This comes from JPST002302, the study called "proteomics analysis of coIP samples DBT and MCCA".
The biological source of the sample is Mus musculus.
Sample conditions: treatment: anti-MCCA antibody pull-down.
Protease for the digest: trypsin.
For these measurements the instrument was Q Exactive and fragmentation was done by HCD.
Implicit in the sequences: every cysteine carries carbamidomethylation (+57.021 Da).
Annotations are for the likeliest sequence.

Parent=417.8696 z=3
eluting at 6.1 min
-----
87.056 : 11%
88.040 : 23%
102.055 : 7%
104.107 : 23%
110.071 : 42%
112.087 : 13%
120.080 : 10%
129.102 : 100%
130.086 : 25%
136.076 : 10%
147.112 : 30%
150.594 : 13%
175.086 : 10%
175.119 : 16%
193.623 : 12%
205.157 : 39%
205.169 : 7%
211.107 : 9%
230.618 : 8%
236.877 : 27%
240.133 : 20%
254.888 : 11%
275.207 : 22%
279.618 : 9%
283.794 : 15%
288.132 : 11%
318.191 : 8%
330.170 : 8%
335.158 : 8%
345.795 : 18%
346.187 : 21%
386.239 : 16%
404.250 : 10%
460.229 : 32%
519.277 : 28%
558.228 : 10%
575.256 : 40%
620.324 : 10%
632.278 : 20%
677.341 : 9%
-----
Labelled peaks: 129.102: y1-H2O | 575.256: b4 | 460.229: b3 | 147.112: y1 | 519.277: y4 | 130.086: y1-NH3 | 88.040: imm. D | 275.207: y2 | 346.187: b2 | 632.278: b5 | 386.239: y3-H2O | 112.087: imm. R-NH3 | 193.623: y3-H2O 2+ | 87.056: imm. N | 288.132: b4 2+ | 558.228: b4-NH3 | 120.080: imm. F | 404.250: y3 | 620.324: y5 | 279.618: b4-NH3 2+ | 677.341: y6 | 330.170: y6-H2O 2+ | 318.191: a2 | 230.618: b3 2+ | 102.055: imm. E
Call: [Acetyl]-RFNDGTDEKK (85%)
Calculated mass: 1250.5891 Da; Mass error: -1.7 ppm; Matched intensity: 65%; Species: Mus musculus; Observed mass: 1250.587 Da; Stretches of unproven order: R1-F2